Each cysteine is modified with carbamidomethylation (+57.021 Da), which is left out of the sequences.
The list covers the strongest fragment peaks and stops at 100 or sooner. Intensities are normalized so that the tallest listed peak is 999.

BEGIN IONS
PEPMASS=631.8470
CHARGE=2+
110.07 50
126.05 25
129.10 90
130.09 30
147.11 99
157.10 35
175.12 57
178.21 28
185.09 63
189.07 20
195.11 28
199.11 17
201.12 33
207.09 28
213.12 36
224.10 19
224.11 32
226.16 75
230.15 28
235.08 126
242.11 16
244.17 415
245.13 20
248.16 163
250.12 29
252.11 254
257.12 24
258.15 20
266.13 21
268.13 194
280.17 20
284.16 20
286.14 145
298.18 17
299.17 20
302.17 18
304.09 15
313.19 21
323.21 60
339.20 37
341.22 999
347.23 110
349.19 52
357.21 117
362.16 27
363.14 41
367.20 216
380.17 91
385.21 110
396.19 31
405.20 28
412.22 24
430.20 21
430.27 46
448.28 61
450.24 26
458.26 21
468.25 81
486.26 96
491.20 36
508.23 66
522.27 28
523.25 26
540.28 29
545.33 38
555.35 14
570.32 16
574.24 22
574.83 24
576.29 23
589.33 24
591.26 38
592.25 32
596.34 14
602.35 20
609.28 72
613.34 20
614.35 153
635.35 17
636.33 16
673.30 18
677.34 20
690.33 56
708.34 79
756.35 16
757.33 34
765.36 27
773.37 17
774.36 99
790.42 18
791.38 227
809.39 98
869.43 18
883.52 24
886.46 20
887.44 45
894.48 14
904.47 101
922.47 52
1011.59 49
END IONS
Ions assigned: none made
Best hit: no reliable match

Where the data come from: The sample derives from Borreliella burgdorferi. The sample: run type: fraction series; strain: B31-5A4; extract: total proteome, high pH reversed-phase fractionation; fraction: fraction 2.